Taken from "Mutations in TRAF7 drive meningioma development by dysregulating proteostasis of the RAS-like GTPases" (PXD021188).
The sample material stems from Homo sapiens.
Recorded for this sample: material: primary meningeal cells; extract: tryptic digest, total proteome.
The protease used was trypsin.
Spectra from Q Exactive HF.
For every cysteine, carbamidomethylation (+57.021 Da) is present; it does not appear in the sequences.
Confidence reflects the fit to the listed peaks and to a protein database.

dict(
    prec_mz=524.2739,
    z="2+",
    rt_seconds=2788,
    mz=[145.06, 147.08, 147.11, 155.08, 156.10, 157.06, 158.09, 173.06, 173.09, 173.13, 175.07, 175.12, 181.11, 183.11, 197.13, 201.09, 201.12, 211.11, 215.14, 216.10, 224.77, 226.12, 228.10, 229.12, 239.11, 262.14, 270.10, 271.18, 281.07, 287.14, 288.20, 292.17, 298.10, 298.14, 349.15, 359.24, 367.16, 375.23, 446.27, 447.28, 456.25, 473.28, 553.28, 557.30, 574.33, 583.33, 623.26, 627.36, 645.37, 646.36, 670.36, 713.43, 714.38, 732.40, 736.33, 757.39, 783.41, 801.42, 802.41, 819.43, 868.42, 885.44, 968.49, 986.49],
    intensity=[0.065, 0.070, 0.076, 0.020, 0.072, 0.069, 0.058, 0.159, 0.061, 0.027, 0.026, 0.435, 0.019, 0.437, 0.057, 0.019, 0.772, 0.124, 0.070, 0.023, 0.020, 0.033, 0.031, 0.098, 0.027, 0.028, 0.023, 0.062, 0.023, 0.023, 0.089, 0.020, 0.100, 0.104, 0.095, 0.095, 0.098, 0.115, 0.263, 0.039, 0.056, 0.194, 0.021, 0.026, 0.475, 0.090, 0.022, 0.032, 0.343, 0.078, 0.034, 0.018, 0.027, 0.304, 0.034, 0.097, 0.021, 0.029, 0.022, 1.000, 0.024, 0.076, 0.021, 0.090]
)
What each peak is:
* 175.12 = y1 +R
* 288.20 = y2 +L
* 359.24 = y3 +A
* 473.28 = y4 +N
* 574.33 = y5 +T
* 645.37 = y6 +A
* 732.40 = y7 +S
* 819.43 = y8 +S
* 229.12 = b2 +EV
* 158.09 = y1-NH3
* 271.18 = y2-NH3
* 456.25 = y4-NH3
* 557.30 = y5-NH3
* 627.36 = y6-H2O
* 714.38 = y7-H2O
* 801.42 = y8-H2O
* 802.41 = y8-NH3
* 211.11 = b2-H2O
* 298.14 = b3-H2O
* 201.12 = a2
* 147.08 = int. SS-CO
* 155.08 = int. AT-H2O
* 157.06 = int. SS-H2O
* 173.09 = int. AT
* 175.07 = int. SS
* 216.10 = int. TN
* 287.14 = int. ATN
Proposed sequence: EVSSATNALR
Conf.: 99%
Modifications: none
Error: -2.3 ppm
Explained intensity: 65%
Cleavages seen: 8 of 9
Protein: U1 small nuclear ribonucleoprotein A (SNRPA, P09012)
Position in protein: 61-70
Protein's organism: Homo sapiens
Residues the ladder does not order: E1-V2